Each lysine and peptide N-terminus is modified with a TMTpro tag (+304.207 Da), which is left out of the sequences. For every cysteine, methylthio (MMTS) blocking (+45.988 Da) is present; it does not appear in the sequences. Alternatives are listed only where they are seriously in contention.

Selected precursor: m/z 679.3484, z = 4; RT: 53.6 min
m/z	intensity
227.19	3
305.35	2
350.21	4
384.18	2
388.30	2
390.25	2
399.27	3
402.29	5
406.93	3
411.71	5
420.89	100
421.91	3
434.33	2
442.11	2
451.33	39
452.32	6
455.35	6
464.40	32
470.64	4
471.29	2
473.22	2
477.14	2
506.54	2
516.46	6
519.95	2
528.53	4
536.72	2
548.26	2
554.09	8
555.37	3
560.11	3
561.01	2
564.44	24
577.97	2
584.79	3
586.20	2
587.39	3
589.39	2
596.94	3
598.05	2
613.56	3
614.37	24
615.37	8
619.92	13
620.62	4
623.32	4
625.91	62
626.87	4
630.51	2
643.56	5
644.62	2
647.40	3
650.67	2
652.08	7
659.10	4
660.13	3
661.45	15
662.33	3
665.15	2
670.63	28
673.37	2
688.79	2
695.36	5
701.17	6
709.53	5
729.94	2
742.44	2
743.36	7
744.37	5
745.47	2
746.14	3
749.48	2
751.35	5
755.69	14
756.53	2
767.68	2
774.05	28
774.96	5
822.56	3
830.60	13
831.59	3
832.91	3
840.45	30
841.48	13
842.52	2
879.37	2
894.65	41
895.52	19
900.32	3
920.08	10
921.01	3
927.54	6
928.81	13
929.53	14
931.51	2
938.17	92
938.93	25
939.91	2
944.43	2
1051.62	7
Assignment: HQELQAM[+15.9949]QMELQSPEYK
Match confidence: probable, 85%
Other possibilities: HQELQAMQM[+15.9949]ELQSPEYK - unlikely, 10%
The doubt is over which residue is modified.
Theoretical neutral mass: 2713.3701 Da
Protein match: ALK tyrosine kinase receptor (ALK, Q9UM73)
Taxon: Homo sapiens
Precursor neutral mass: 2713.364 Da
Labelled peaks, taking the likeliest candidate: [(420.89, "y4++"), (938.17, "b13++"), (894.65, "b12++"), (451.33, "y1"), (464.40, "y5++"), (840.45, "y4"), (774.05, "b10++"), (614.37, "y2"), (830.60, "b11++"), (841.48, "y4 M+1"), (928.81, "b13-H2O++"), (615.37, "y2 M+1"), (743.36, "y3"), (452.32, "y1 M+1"), (927.54, "y5"), (442.11, "b1")]

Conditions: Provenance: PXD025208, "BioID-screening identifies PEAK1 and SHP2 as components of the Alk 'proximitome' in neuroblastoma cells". The sample was sourced from Homo sapiens. Sample conditions: strain: neuroblastoma cell line expressing inducible ALK-BirA*; material: cells; extract: streptavidin pull-down of biotinylated proteins. Digestion was done with trypsin. The spectra come from Orbitrap Fusion Lumos, and fragmentation was by CID. Low-resolution MS/MS; allow 0.5 m/z on fragment masses.